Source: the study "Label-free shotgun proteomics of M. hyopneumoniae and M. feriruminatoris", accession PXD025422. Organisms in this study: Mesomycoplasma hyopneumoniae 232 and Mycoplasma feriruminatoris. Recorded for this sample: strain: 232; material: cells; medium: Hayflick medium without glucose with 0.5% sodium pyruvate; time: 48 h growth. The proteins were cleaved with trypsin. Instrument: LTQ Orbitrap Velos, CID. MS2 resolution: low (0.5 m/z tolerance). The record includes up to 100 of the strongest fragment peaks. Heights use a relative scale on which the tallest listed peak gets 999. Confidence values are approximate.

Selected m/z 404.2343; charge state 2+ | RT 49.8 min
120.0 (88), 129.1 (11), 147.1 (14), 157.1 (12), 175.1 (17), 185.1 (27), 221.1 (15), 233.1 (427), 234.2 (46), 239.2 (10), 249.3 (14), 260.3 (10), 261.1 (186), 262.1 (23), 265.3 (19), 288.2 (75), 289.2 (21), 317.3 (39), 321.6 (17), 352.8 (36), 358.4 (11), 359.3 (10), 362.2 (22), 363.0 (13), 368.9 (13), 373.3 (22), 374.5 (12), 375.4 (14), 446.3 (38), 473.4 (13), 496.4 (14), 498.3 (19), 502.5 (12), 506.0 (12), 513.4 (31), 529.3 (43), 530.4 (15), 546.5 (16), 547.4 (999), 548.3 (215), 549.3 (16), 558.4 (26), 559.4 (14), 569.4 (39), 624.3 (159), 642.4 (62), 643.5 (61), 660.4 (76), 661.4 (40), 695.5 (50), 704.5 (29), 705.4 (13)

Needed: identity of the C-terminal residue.
K (lysine).

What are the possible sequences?
FLTEGIK
Chance of being right: 0.99
Runners-up: none close

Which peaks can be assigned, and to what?
- y5, 547.4
- a2, 233.1
- b5, 548.3
- b2, 261.1
- y6, 660.4
- y6-H2O, 642.4
- y5-H2O, 529.3
- b6, 661.4
- y3, 317.3
- y4, 446.3
- b3, 362.2
- b5 isotope, 549.3

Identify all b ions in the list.
b2, b3, b5 and b6.

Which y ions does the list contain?
y3, y4, y5 and y6.